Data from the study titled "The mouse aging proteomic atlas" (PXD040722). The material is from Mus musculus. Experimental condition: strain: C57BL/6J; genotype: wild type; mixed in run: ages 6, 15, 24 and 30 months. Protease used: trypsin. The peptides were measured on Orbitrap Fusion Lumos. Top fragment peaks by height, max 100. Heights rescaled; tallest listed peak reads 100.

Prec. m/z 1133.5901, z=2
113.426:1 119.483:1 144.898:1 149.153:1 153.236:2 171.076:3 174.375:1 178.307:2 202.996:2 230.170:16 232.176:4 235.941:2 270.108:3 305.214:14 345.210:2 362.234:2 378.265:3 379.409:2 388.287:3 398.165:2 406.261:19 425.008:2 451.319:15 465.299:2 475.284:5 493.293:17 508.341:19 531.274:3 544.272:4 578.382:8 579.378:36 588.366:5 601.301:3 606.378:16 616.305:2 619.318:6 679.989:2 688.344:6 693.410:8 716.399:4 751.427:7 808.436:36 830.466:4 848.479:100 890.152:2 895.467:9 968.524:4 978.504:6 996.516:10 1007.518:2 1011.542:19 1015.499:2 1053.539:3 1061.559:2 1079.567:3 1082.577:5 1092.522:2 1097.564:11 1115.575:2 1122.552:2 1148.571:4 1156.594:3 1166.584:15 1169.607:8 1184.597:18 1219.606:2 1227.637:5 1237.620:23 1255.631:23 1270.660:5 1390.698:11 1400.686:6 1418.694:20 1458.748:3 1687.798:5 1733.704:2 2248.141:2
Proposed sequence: (tmtpro)-TSLSDSTTSAYPGDAGK(tmtpro) (0.99)
Mods: a TMTpro tag on the N-terminus and a TMTpro tag on K17 | Monoisotopic mass: 2265.1622 Da | Mass error: +1.5 ppm | Matched intensity: 83% | Cleavages seen: 15 of 16 | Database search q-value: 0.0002 | Protein match: Rab3 GTPase-activating protein catalytic subunit (Rab3gap1, Q80UJ7) | Protein positions: 535-551 | Taxon: Mus musculus | Measured neutral mass: 2265.166 Da | Order not shown by the fragments: G13-D14
Ion assignments: 848.479 = y6, 579.378 = y3, 808.436 = b5, 1255.631 = b10, 1237.620 = b10-H2O, 1418.694 = b11, 1011.542 = y7, 508.341 = y2, 406.261 = b1, 1184.597 = b9, 493.293 = b2, 606.378 = b3, 1166.584 = b9-H2O, 451.319 = y1, 305.214 = cleaved tag, 1097.564 = b8, 1390.698 = a11, 996.516 = b7, 895.467 = b6, 578.382 = a3, 693.410 = b4, 1169.607 = y9, 751.427 = y5, 978.504 = b7-H2O, 1400.686 = b11-H2O, 1270.660 = y10, 588.366 = b3-H2O, 1227.637 = a10, 475.284 = b2-H2O, 1082.577 = y8, 1687.798 = b14, 830.466 = y6-H2O, 968.524 = a7, 270.108 = int. PGD, 378.265 = a1, 1156.594 = a9, 1458.748 = y12, 465.299 = a2, 398.165 = int. PGDAG